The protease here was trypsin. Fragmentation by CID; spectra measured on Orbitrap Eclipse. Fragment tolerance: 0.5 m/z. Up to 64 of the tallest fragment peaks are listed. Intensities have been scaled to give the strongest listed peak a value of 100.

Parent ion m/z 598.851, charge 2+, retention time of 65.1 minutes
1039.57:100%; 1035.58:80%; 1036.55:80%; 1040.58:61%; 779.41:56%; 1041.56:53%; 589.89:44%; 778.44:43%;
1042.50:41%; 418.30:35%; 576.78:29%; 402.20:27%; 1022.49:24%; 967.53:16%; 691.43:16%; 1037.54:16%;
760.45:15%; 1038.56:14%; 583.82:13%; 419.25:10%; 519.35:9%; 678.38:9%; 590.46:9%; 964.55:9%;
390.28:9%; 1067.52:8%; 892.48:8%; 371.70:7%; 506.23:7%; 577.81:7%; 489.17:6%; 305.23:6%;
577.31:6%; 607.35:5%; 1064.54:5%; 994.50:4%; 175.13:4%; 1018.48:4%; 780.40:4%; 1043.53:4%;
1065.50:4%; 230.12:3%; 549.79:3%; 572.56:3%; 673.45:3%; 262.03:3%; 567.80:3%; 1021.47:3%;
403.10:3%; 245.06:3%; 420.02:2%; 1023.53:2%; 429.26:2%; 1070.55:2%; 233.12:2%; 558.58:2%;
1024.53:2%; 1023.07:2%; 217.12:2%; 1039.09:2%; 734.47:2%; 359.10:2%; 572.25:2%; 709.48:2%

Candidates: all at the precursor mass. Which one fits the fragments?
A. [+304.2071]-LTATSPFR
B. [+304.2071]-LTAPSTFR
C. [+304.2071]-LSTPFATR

A. Matched b and y fragment ions: 12 for A, 9 for B and 5 for C.

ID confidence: confident, 99%
Peak identities:
mz,ion
779.41,y7
589.89,parent-H2O++
778.44,b5
418.30,b1
402.20,y3-NH3
1022.49,b7
691.43,b4
760.45,b5-H2O
419.25,y3
519.35,b2
678.38,y6
390.28,a1
506.23,y4
489.17,y4-NH3
305.23,y2-NH3
607.35,y5
175.13,y1
780.40,y7 M+1
673.45,b4-H2O
403.10,y3-NH3 M+1